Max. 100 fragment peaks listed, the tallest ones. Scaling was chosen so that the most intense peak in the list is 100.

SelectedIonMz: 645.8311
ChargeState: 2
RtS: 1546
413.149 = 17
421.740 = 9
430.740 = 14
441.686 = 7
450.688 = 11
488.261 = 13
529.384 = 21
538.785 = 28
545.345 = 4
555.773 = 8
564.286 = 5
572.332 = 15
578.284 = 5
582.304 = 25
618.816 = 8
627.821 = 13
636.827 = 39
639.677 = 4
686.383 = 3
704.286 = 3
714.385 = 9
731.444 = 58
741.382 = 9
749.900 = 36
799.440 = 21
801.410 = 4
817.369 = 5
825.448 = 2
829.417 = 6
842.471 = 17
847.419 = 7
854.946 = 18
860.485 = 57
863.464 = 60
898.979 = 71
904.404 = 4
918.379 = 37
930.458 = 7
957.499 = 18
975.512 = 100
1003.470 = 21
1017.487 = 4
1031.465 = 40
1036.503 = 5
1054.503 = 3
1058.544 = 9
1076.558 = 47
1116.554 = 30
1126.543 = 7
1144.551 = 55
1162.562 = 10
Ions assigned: {"421.74": "y7-H2O++", "430.74": "y7++", "450.69": "b8-H2O++", "488.26": "y8++", "529.38": "y4", "538.79": "y9++", "582.30": "y10++", "636.83": "prec-H2O++", "731.44": "y6", "842.47": "y7-H2O", "860.49": "y7", "918.38": "b8", "957.50": "y8-H2O", "975.51": "y8", "1003.47": "a9", "1031.47": "b9", "1058.54": "y9-H2O", "1076.56": "y9", "1116.55": "a10", "1126.54": "b10-H2O", "1144.55": "b10"}
Possible sequences:
1. [Formyl]-VSTDESDRLLK, 85%
Modifications: formylation on the N-terminus
Molecular formula: C53H91N15O22
Matched intensity: 64%
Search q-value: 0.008
Organism: Arabidopsis thaliana

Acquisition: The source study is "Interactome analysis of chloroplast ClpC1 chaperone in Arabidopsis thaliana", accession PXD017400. Organism of origin: Arabidopsis thaliana. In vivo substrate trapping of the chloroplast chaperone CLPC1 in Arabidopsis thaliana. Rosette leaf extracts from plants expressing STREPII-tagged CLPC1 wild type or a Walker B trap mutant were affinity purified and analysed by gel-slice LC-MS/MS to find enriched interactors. Sample conditions: material: rosette leaf, StrepTactin affinity eluate. Proteins were proteolysed with trypsin. The experiment used Q Exactive as its mass spectrometer.